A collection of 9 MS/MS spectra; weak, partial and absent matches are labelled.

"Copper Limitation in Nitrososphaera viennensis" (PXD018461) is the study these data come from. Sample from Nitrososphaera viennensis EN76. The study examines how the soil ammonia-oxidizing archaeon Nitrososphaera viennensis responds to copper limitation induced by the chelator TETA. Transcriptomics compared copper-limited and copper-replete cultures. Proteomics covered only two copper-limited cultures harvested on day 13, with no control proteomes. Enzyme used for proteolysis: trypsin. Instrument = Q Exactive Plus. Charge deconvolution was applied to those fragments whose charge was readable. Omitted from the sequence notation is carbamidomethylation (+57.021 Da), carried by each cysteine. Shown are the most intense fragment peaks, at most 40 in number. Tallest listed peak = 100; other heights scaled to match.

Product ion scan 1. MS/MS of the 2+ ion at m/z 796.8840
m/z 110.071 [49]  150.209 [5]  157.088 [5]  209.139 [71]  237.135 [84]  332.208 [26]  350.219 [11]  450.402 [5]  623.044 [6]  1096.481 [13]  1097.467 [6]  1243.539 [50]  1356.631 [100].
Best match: HVIFGYNHFESSR, strong
Matched intensity: 94%; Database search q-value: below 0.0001; Protein match: Putative alanine dehydrogenase (ald, A0A060HIJ3); Protein's organism: Nitrososphaera viennensis; Order not shown by the fragments: H1-V2, G5-R13
Assigned peaks: 1096.48 (y9); 1243.54 (y10); 1356.63 (y11); 237.14 (b2); 350.22 (b3); 332.21 (b3-H2O); 209.14 (a2); 110.07 (H immonium)

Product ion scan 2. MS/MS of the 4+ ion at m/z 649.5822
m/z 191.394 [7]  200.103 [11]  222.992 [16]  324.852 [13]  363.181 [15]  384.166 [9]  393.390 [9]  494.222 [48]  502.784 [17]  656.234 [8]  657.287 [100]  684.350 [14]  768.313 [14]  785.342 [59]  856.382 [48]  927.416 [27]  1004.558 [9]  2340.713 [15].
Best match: GIPFHKPNLAVMYSLAAQYMGMR, strong
Matched intensity: 79%; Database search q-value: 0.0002; Protein match: Geranylgeranylglyceryl phosphate synthase (NVIE_020530, A0A060HLD8); Protein's organism: Nitrososphaera viennensis; Order not shown by the fragments: G1-L9, A10-L15, G21-R23
Assigned peaks: 363.18 (y3); 494.22 (y4); 657.29 (y5); 785.34 (y6); 856.38 (y7); 927.42 (y8); 1004.56 (b9); 502.78 (b9++); 768.31 (y6-NH3); 200.10 (int. AQ)

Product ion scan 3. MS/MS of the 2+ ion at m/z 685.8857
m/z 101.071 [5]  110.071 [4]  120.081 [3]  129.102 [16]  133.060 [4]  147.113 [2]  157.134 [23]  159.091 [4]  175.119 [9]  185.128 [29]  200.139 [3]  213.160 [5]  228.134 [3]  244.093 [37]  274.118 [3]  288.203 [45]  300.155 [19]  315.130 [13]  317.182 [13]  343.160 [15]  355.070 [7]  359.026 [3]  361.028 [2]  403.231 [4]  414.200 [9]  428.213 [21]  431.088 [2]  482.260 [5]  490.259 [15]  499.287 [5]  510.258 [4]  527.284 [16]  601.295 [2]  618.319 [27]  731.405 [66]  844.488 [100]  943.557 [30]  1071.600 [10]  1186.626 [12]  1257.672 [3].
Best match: LADQVILQSDLR, very strong
Matched intensity: 89%; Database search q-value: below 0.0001; Protein match: Putative pre-mRNA processing ribonucleoprotein, snoRNA-binding domain (NVIE_017460, A0A060HHE1); Protein's organism: Nitrososphaera viennensis; Order not shown by the fragments: none
Assigned peaks: 175.12 (y1); 288.20 (y2); 403.23 (y3); 490.26 (y4); 618.32 (y5); 731.41 (y6); 844.49 (y7); 943.56 (y8); 1071.60 (y9); 1186.63 (y10); 1257.67 (y11); 185.13 (b2); 300.16 (b3); 428.21 (b4); 527.28 (b5); 601.30 (y5-NH3); 510.26 (b5-NH3); 157.13 (a2); 499.29 (a5); 200.14 (int. QV-CO); 213.16 (int. VI); 228.13 (int. QV); 244.09 (int. DQ); 315.13 (int. ADQ); 343.16 (int. DQV); 414.20 (int. ADQV); 101.07 (Q immonium)

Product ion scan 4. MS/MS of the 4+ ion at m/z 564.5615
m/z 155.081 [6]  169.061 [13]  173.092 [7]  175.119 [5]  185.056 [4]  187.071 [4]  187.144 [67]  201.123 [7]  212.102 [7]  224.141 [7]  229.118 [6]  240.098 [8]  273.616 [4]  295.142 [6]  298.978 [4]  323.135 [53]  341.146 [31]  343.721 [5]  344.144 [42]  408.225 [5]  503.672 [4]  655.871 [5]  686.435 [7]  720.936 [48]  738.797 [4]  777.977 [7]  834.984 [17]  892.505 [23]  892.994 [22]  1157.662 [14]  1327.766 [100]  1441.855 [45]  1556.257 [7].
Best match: EGATLDDILGLKVEDLLERR, strong
Matched intensity: 58%; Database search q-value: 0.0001; Protein match: Small ribosomal subunit protein uS4 (rps4p, A0A060HHK3); Protein's organism: Nitrososphaera viennensis; Order not shown by the fragments: E1-G2, A3-L5, D7-I8, G10-L11, K12-D15, L16-R19
Assigned peaks: 175.12 (y1); 686.44 (y5); 343.72 (y5++); 1157.66 (y9); 1327.77 (y11); 720.94 (y12++); 834.98 (y14++); 892.51 (y15++); 187.07 (b2); 655.87 (y11-NH3++); 169.06 (b2-H2O); 240.10 (b3-H2O); 341.15 (b4-H2O); 155.08 (int. AT-H2O); 173.09 (int. AT); 201.12 (int. LD-CO); 229.12 (int. LD); 344.14 (int. LDD)

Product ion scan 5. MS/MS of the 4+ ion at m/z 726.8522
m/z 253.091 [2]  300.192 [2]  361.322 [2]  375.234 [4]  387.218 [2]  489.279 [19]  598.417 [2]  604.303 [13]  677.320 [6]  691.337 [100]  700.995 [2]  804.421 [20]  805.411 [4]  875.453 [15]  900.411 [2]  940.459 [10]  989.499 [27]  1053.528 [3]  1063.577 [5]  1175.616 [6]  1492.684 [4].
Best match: SVISMHDLGIEAHDSHSVNAISDNLSR, strong
Matched intensity: 92%; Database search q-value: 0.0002; Protein match: Putative transcriptional regulator (NVIE_011100, A0A060HFE0); Protein's organism: Nitrososphaera viennensis; Order not shown by the fragments: S1-I3, M5-G9, E11-H16, S17-V18, L25-R27
Assigned peaks: 375.23 (y3); 489.28 (y4); 604.30 (y5); 691.34 (y6); 804.42 (y7); 875.45 (y8); 989.50 (y9); 1175.62 (y11); 300.19 (b3); 387.22 (b4); 940.46 (b9); 1053.53 (b10); 677.32 (b19+++); 701.00 (b20+++); 253.09 (int. HD)

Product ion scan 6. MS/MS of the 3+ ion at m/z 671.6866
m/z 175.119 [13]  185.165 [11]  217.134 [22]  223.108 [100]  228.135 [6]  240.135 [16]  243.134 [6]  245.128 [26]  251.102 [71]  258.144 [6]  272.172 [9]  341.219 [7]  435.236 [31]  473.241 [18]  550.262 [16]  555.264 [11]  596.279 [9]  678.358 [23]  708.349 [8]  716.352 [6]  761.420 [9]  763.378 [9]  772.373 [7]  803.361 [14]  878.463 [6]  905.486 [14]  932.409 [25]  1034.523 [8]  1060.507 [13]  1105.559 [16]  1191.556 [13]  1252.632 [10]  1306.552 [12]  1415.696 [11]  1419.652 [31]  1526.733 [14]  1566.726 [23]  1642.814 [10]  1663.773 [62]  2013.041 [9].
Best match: KELVQYFAENLKDYPR, very strong
Matched intensity: 34%; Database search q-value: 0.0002; Protein match: Acetolactate synthase (ilvB, A0A060HND7); Protein's organism: Nitrososphaera viennensis; Order not shown by the fragments: K1-E2, N10-L11
Assigned peaks: 175.12 (y1); 272.17 (y2); 435.24 (y3); 550.26 (y4); 678.36 (y5); 905.49 (y7); 1034.52 (y8); 1105.56 (y9); 1252.63 (y10); 1415.70 (y11); 708.35 (y11++); 772.37 (y12++); 1642.81 (y13); 878.46 (y14++); 258.14 (b2); 761.42 (b6); 1526.73 (y12-NH3); 763.38 (y12-H2O++); 240.14 (b2-H2O); 2013.04 (precursor); 341.22 (int. LVQ)

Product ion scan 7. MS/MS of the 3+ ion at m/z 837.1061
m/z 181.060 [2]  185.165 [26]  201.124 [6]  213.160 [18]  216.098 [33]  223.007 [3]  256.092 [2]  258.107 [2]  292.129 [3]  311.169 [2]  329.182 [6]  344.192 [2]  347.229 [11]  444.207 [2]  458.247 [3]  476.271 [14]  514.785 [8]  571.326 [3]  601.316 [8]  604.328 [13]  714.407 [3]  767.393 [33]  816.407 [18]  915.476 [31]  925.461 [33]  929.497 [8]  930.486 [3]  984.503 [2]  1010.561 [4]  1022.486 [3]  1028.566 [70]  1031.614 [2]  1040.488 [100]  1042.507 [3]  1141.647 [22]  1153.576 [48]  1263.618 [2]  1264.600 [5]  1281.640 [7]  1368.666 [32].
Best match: VLSQKETELISQIDSAYQESLK, very strong
Matched intensity: 91%; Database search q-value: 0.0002; Protein match: A-type ATP synthase subunit E (atpE, A0A060HIZ5); Protein's organism: Nitrososphaera viennensis; Order not shown by the fragments: V1-L2, S3-E8, S15-A16, S20-K22
Assigned peaks: 347.23 (y3); 476.27 (y4); 604.33 (y5); 767.39 (y6); 925.46 (y8); 1040.49 (y9); 1153.58 (y10); 1281.64 (y11); 1368.67 (y12); 213.16 (b2); 915.48 (b8); 458.25 (b8++); 1028.57 (b9); 514.79 (b9++); 1141.65 (b10); 571.33 (b10++); 1022.49 (y9-H2O); 1263.62 (y11-H2O); 1264.60 (y11-NH3); 1010.56 (b9-H2O); 185.17 (a2); 201.12 (int. LS); 216.10 (int. SQ); 258.11 (int. QE); 292.13 (int. YQ); 311.17 (int. LSQ-H2O); 329.18 (int. LSQ); 344.19 (int. SQK); 444.21 (int. SQID)

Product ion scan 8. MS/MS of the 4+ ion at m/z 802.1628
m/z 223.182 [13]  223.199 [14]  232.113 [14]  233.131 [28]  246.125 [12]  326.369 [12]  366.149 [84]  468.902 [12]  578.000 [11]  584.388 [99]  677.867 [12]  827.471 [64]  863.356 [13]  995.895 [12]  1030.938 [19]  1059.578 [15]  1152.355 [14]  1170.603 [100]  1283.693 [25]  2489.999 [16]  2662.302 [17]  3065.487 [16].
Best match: AFM[+15.9949]IDGNVLDRLFTGNAALDDLNEPALKR, weak
Assigned peaks: 584.39 (y5); 827.47 (y7); 1170.60 (y10); 1283.69 (y11); 677.87 (y12++); 366.15 (b3)

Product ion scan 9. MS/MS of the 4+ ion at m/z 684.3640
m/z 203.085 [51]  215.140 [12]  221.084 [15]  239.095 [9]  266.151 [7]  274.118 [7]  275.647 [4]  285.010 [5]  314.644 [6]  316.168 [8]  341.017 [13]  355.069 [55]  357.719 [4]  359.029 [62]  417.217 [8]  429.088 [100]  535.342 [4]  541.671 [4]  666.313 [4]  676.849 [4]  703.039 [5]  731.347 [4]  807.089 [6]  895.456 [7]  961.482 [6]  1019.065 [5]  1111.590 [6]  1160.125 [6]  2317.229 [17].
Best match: MAITPSVLSDYEKGRRPSPGANFIK, weak
Assigned peaks: 961.48 (y17++); 807.09 (y22+++); 203.09 (b2); 316.17 (b3); 417.22 (b4)